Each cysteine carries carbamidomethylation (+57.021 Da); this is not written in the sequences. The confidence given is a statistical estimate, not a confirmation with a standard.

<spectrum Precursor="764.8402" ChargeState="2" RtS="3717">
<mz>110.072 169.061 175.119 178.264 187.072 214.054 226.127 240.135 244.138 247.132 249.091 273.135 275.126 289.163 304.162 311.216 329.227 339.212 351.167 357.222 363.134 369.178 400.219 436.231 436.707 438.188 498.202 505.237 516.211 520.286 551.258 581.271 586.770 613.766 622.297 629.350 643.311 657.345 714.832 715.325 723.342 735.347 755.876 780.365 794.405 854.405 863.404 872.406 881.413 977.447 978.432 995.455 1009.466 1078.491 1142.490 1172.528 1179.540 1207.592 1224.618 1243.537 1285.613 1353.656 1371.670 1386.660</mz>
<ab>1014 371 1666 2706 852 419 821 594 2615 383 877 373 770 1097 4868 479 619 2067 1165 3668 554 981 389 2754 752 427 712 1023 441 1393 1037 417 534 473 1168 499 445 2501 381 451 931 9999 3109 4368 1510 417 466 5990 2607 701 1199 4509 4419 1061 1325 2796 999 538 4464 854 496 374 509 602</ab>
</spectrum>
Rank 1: EGVTM[Oxidation]NTGTADFGGR
Posterior probability: 0.99
PTMs: oxidation on M5
Formula: C61H97N19O25S
Mass error: +2.3 ppm
Bond coverage: 12 of 14
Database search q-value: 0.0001
Observed mass: 1527.666 Da
Order not shown by the fragments: E1-G2
Ions assigned: 175.119 = y1, 289.163 = y3, 436.231 = y4, 551.258 = y5, 622.297 = y6, 723.342 = y7, 780.365 = y8, 881.413 = y9, 995.455 = y10, 1142.490 = y11, 1243.537 = y12, 187.072 = b2, 863.404 = y9-H2O, 977.447 = y10-H2O, 1078.491 = y11-CH4SO, 1179.540 = y12-CH4SO, 613.766 = y12-NH3²⁺, 169.061 = b2-H2O, 369.178 = b4-H2O, 516.211 = b5-H2O, 363.134 = int TM[Oxidation]N

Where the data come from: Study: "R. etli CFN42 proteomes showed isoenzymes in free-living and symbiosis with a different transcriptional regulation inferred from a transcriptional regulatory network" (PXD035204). This one is from Rhizobium etli CFN 42. Experimental condition: strain: CFN42; material: free-living cells; setting: free-living culture; time: 6 h growth; medium: minimal medium with ammonium chloride and succinate. Enzyme used for proteolysis: trypsin. The instrument was LTQ, and the fragmentation method was HCD.